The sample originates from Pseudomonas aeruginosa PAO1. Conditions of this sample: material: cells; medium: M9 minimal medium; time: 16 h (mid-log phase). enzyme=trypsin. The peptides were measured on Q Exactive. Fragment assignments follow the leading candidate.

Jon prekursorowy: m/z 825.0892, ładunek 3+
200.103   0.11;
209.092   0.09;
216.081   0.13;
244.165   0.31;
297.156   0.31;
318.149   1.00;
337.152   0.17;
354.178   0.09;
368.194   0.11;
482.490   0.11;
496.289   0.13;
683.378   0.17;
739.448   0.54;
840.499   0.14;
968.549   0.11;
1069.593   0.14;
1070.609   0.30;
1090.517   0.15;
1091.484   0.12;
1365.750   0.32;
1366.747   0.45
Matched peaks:
244.165,y2+ +PK
739.448,y7+
840.499,y8+ +T
968.549,y9+ +Q
1069.593,y10+ +T
1365.750,y13+ +PAQ
683.378,y13++
354.178,b3+ +QPQ
209.092,b2-NH3+
337.152,b3-NH3+
1091.484,b10-NH3+
200.103,internal QA
297.156,internal QPA
368.194,internal PAQA
496.289,internal PAQAK
1366.747,y13+ M+1
Suggested sequence: QPQQNGQAQQPAQTQTPAQAKPK
Estimated probability: 0.90
Alternatives: none
Mods: none; Mass error: -0.5 ppm; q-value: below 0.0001